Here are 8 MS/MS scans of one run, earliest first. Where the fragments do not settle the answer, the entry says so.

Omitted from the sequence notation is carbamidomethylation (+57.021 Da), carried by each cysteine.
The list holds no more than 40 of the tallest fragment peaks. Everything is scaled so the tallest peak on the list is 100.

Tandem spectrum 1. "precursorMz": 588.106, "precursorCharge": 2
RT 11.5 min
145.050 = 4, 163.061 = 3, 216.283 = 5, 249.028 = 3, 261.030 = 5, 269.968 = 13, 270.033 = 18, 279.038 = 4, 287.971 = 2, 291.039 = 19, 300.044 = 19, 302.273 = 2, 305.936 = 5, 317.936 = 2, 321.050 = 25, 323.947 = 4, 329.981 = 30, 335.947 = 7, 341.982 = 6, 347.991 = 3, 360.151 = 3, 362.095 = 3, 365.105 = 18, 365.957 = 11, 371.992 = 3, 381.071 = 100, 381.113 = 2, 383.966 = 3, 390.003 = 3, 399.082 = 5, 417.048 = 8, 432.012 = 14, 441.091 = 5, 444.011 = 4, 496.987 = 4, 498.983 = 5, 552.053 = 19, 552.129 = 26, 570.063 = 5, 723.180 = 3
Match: unassigned

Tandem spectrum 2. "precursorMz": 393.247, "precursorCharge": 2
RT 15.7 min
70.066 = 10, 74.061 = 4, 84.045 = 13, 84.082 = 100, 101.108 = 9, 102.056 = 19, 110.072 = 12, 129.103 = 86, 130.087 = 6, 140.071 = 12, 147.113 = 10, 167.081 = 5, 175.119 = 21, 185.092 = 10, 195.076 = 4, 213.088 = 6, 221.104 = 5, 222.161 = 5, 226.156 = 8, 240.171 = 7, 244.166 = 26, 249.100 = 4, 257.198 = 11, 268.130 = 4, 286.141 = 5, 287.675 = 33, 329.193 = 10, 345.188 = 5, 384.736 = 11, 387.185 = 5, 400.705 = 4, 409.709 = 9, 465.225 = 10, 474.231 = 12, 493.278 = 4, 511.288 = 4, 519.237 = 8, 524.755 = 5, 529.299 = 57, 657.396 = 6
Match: KKPSTPK (75%); else other (25%)
Matched peaks: 70.066 imm(P), 74.061 imm(T), 84.082 imm(K-NH3), 101.108 a(1)+, 129.103 y(1)-H2O+, 130.087 y(1)-NH3+, 147.113 y(1)+, 226.156 y(2)-H2O+, 240.171 b(2)-NH3+, 244.166 y(2)+, 257.198 b(2)+, 268.130 internal PST-H2O, 286.141 internal PST, 384.736 precursor-NH3++, 511.288 y(5)-H2O+, 529.299 y(5)+, 657.396 y(6)+

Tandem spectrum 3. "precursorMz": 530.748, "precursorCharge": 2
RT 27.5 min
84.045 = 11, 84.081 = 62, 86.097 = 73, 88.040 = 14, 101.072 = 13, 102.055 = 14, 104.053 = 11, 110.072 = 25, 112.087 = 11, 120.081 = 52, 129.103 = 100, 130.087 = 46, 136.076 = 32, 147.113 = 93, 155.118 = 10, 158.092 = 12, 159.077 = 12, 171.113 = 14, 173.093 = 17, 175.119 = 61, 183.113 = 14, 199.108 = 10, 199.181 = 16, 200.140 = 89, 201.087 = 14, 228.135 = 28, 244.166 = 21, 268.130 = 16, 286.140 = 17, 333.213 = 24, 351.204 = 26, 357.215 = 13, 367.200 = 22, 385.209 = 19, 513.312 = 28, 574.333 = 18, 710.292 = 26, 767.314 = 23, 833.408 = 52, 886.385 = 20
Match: RMGYSDGFK (60%); else other (40%)
Matched peaks: 84.081 imm(K-NH3), 88.040 imm(D), 104.053 imm(M), 112.087 imm(R-NH3), 120.081 imm(F), 129.103 y(1)-H2O+, 130.087 y(1)-NH3+, 136.076 imm(Y), 147.113 y(1)+, 268.130 y(5)-H2O++, 351.204 y(3)+, 710.292 b(6)+, 767.314 b(7)+, 886.385 y(8)-H2O+

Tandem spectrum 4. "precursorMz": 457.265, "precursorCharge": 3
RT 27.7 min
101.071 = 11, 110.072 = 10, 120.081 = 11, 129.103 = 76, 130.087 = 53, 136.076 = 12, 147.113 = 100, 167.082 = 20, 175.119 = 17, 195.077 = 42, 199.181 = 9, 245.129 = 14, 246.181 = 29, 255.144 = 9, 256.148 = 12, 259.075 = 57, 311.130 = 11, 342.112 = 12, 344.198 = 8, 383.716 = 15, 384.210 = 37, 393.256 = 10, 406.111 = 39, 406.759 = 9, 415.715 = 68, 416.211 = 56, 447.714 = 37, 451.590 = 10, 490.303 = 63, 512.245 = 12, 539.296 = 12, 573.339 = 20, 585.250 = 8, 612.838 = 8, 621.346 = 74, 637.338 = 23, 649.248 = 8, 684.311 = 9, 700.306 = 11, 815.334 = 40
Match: no peptide assigned

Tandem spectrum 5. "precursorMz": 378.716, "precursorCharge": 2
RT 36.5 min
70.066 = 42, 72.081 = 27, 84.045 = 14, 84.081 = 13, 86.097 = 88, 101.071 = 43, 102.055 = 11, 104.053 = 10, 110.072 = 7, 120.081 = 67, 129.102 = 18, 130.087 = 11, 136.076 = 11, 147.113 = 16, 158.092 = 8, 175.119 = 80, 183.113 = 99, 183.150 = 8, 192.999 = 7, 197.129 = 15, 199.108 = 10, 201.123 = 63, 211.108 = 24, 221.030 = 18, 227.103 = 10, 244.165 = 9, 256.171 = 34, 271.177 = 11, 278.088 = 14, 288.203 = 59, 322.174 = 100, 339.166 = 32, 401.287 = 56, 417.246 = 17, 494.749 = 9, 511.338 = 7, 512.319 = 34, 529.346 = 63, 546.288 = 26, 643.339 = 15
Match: unidentified

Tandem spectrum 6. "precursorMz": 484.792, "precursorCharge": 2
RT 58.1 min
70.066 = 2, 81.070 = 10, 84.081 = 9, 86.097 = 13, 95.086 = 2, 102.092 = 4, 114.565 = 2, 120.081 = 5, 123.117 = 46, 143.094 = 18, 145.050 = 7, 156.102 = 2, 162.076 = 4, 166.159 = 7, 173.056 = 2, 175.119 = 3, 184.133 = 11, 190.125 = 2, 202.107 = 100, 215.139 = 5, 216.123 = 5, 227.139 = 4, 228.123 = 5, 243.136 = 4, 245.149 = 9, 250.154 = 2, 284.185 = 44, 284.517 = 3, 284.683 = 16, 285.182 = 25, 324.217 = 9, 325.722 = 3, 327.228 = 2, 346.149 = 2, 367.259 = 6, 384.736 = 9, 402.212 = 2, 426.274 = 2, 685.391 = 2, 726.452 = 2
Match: not identified

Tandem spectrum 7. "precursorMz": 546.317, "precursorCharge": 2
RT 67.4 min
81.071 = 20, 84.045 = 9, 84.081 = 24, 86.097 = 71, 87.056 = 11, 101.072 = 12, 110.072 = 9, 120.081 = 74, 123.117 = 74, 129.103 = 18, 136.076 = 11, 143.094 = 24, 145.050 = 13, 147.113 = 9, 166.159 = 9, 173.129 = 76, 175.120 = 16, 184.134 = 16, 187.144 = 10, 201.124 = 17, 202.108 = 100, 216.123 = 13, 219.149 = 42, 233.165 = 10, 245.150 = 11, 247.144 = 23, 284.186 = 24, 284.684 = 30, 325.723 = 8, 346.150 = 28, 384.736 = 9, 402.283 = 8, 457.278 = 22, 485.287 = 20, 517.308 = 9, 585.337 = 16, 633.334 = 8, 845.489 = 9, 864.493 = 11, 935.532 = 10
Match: FVFLGAPGVGK (70%); else other (30%)
Matched peaks: 84.081 imm(K-NH3), 86.097 imm(L/I), 120.081 imm(F), 129.103 y(1)-H2O+, 147.113 y(1)+, 219.149 a(2)+, 247.144 b(2)+, 457.278 y(5)+, 585.337 y(7)+, 845.489 y(9)+
Probable second peptide in the scan: SLNNQFASFIDKVR, 3+, precursor 546.96. Ions: 175.120 y(1)+, 201.124 b(2)+, 402.283 y(3)+, 517.308 y(4)+, 864.493 y(7)+, 935.532 y(8)+

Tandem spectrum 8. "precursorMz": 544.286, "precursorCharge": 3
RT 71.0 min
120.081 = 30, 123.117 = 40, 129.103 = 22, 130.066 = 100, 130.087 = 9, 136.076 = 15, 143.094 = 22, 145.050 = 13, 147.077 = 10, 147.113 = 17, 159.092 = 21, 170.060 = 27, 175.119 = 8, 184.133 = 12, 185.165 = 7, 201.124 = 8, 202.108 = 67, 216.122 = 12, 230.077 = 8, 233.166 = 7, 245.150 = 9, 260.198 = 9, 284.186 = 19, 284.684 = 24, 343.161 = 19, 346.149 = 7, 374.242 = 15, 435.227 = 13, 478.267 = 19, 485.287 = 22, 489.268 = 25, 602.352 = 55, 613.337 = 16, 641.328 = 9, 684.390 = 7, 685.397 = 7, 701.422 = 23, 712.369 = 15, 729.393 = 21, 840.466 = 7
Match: no confident match

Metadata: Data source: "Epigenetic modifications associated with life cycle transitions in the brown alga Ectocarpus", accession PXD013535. Organism(s): Ectocarpus siliculosus. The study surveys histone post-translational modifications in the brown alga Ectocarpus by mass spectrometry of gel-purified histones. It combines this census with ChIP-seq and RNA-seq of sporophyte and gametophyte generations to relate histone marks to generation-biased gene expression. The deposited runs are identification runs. Sample details: strain: Ec32; material: histones from isolated nuclei; extract: acid-extracted histones, SDS-PAGE gel band, protease digest. Protease for the digest: trypsin. The measurements used Q Exactive HF-X as the mass spectrometer and HCD for fragmentation.